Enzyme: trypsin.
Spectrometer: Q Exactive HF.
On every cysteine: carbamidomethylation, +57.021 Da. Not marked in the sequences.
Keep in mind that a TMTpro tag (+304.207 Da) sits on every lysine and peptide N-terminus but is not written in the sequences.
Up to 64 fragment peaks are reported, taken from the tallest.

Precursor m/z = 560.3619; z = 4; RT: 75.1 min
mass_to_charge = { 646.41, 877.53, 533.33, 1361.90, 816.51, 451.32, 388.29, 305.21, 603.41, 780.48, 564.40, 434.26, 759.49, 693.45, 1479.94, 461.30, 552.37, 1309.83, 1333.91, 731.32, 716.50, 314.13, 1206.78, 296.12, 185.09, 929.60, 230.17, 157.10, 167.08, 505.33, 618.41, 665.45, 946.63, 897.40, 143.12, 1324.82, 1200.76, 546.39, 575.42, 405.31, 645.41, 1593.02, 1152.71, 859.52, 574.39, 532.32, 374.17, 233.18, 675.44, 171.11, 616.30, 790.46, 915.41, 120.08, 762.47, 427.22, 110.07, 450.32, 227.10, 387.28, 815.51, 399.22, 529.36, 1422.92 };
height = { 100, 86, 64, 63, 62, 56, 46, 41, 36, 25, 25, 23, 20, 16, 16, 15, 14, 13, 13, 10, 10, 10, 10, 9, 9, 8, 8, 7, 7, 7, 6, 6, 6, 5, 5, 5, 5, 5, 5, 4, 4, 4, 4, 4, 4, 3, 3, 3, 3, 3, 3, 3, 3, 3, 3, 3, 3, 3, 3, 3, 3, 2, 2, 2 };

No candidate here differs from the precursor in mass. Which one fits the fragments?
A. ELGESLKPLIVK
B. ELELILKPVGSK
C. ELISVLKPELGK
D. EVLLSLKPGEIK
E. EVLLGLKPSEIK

E, i.e. EVLLGLKPSEIK. Matches among the b and y ions: 2 for A, 2 for B, 2 for C, 9 for D and 16 for E.

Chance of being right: 0.99
Matched peaks:
143.12 → int(LG-CO)
157.10 → int(PS-CO)
167.08 → int(PS-H2O)
171.11 → int(LG)
185.09 → int(PS)
296.12 → int(PSE-H2O)
305.21 → intact tag
314.13 → int(PSE)
427.22 → int(PSEI)
434.26 → b1
451.32 → y1
505.33 → a2
533.33 → b2
546.39 → y2-H2O
564.40 → y2
603.41 → int(GLK)
618.41 → a3
646.41 → b3
675.44 → y3-H2O
693.45 → y3
716.50 → int(LGLK)
759.49 → b4
762.47 → y4-H2O
780.48 → y4
816.51 → b5
859.52 → y5-H2O
877.53 → y5
929.60 → b6
1309.83 → y6
1333.91 → a7
1361.90 → b7
1422.92 → y7
1479.94 → y8
1593.02 → y9